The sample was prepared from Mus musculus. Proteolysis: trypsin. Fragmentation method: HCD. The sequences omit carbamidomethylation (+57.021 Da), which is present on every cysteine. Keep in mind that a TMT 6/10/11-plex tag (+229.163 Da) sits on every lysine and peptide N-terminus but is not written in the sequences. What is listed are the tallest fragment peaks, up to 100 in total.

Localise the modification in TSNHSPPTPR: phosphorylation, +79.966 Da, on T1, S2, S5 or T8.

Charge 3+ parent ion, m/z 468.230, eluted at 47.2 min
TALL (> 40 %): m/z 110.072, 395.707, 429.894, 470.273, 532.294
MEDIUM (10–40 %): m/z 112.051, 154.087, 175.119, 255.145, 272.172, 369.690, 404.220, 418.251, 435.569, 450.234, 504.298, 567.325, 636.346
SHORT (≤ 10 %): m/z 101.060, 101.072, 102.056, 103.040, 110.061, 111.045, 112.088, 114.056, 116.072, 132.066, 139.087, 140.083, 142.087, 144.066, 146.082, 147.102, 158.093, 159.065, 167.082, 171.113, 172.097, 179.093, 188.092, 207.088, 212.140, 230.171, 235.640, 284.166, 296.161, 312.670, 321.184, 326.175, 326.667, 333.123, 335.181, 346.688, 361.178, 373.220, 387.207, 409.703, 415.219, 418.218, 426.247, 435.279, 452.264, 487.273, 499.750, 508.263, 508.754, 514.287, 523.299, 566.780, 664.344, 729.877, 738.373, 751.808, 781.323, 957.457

The signal assigned to b4(2+) at 335.181, b2 at 418.251 and b3 at 532.294 is compatible with S5 and not with S2. For y5(2+) at 284.166, y4 at 470.273 and y5 at 567.325, S5 gives a match and placement on T8 gives none. The ions b4(2+) at 335.181, b2 at 418.251 and b3 at 532.294 fit S5 and not T1. Modified at S5: TSNHS[Phospho]PPTPR.

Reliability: secure
Marked peaks: [(110.072, "imm H"), (532.294, "b3"), (470.273, "y4"), (567.325, "y5"), (435.569, "p-98(3+)"), (255.145, "y2-17"), (369.690, "b5-98(2+)"), (175.119, "y1"), (504.298, "a3"), (418.251, "b2"), (272.172, "y2"), (636.346, "y6-98"), (452.264, "y4-18"), (387.207, "y7-98(2+)"), (284.166, "y5(2+)"), (418.218, "b6-98(2+)"), (335.181, "b4(2+)"), (230.171, "cleaved tag"), (296.161, "PPT internal"), (326.667, "b4-17(2+)"), (373.220, "y3"), (112.088, "imm R-17"), (158.093, "y1-17"), (738.373, "b5-98"), (326.175, "b4-18(2+)"), (514.287, "b3-18"), (235.640, "y4(2+)")]